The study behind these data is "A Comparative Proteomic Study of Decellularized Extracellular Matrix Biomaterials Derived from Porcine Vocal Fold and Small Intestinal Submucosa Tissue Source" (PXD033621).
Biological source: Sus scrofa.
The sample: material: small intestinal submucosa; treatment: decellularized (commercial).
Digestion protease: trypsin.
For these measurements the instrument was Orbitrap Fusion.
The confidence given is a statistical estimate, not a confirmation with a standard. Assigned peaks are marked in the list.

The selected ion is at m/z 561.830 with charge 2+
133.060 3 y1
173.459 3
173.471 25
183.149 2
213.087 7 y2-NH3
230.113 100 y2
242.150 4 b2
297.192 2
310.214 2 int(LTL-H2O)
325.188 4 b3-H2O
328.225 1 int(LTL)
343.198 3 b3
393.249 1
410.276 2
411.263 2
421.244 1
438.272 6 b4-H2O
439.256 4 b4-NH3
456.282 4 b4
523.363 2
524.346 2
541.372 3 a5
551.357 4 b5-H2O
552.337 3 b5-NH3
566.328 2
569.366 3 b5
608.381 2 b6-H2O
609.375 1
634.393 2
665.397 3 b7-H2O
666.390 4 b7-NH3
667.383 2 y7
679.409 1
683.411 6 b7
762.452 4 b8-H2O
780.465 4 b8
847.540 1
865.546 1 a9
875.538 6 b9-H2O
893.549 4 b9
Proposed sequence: QLTLLGGPIPN, very strong, 99%
Modified residues: none
Explained intensity: 78%
Observed mass: 1121.645 Da
Cleavage: one end was not made by the enzyme